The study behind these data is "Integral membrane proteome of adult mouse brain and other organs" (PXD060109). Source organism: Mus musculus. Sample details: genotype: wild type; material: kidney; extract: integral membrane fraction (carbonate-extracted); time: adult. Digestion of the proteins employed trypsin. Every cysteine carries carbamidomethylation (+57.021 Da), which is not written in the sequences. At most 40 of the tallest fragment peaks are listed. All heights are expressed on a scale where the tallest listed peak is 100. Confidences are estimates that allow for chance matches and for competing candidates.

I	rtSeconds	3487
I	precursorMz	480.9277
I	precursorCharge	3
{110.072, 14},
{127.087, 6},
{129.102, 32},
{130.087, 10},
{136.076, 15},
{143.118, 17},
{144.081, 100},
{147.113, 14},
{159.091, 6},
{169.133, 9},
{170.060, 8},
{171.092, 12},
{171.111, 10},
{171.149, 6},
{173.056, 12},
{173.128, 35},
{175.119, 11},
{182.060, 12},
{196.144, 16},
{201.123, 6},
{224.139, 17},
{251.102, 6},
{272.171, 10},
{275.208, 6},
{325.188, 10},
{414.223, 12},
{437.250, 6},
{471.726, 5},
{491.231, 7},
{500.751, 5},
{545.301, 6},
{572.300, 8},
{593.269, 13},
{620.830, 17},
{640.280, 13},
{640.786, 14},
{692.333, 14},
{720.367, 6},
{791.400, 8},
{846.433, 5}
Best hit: SIPPSLTSSSHSIK (90%)
PTMs: none | Share of listed intensity explained: 28% | Cleavages seen: 4 of 13 | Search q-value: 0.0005 | Protein match: Cubilin (Cubn, Q9JLB4) | Organism: Mus musculus | Measured neutral mass: 1439.761 Da
Fragment matches: 173.13 -> a(2)+; 129.10 -> y(1)-H2O+; 620.83 -> y(12)++; 147.11 -> y(1)+; 110.07 -> imm. H; 414.22 -> y(12)+++; 130.09 -> y(1)-NH3+; 572.30 -> y(11)++; 201.12 -> b(2)+; 846.43 -> y(8)+